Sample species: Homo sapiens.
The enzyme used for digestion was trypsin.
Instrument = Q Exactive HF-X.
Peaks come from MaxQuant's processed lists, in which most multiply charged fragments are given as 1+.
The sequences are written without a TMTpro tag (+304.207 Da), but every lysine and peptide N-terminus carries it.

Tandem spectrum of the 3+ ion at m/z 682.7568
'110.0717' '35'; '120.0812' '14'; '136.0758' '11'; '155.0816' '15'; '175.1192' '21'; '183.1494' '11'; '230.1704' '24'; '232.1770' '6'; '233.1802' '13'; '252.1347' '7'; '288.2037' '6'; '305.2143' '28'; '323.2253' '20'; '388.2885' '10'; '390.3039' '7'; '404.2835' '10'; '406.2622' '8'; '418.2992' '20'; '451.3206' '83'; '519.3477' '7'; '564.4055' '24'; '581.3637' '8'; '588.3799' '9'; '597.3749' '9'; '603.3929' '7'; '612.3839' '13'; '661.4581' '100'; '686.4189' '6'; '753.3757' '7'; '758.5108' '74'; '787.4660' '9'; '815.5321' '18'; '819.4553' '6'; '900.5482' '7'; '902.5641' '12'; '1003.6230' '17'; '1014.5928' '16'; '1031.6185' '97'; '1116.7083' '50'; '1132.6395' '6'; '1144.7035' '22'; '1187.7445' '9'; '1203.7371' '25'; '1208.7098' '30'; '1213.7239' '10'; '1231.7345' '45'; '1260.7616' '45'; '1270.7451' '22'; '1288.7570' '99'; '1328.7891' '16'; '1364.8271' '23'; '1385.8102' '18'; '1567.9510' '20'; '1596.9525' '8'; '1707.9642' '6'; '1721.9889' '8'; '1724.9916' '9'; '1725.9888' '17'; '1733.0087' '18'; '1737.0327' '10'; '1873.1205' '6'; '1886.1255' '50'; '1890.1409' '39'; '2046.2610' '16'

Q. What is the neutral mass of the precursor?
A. 2045.249 Da, from (m/z − 1.00728) × 3.

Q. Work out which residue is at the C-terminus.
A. Lysine (K).

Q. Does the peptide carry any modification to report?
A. No, nothing to report.

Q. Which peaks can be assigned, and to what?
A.
internal GP 155.0816
internal GPP 252.1347
cleaved tag 305.2143
a1 390.3039
b1 418.2992
y1 451.3206
y2 564.4055
y3 661.4581
b3-NH3 686.4189
y4 758.5108
b4-NH3 787.4660
y5 815.5321
b5-NH3 900.5482
y6 902.5641
a6 1003.6230
b6-NH3 1014.5928
b6 1031.6185
a7 1116.7083
b7 1144.7035
a8 1203.7371
b8-H2O 1213.7239
b8 1231.7345
a9 1260.7616
b9-H2O 1270.7451
b9 1288.7570
b10 1385.8102
precursor 2046.2610

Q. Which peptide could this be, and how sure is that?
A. LRETLNISGPPLK 0.99

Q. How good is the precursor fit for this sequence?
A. Theory gives m/z 682.7571; the error is then -0.4 ppm.

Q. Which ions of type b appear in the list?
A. b1, b6, b7, b8, b9 and b10.